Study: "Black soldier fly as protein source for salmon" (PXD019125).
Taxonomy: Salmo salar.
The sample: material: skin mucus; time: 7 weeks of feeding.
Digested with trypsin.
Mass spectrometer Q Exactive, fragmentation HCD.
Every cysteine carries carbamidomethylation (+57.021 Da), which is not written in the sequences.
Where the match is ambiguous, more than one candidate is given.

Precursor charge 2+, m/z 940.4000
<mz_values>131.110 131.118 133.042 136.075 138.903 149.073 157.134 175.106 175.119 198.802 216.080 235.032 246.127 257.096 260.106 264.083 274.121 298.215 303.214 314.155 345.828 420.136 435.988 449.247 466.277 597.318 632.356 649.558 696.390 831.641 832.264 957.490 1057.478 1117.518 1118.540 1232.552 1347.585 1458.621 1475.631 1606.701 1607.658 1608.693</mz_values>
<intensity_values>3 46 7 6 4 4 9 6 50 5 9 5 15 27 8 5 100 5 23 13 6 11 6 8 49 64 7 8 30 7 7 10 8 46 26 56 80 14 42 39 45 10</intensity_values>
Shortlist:
1. LCMQDDCNFVMYKR	0.99
Theoretical neutral mass: 1878.7885 Da
Intensity explained: 71%
Backbone bonds with an ion: 11 of 13
Protein: Mannose-specific lectin (LOC106597230, A0A1S3QW80)
Residues the ladder does not order: L1-C2, N8-F9
Annotated peaks:
- immonium C(cam), 133.042
- immonium Y, 136.075
- y1, 175.119
- a2, 246.127
- int(MQ), 260.106
- b2, 274.121
- y2, 303.214
- int(CMQ), 420.136
- y3-17, 449.247
- y3, 466.277
- y4, 597.318
- y5, 696.390
- y7, 957.490
- y8, 1117.518
- y9, 1232.552
- y10, 1347.585
- y11-17, 1458.621
- y11, 1475.631
- y12, 1606.701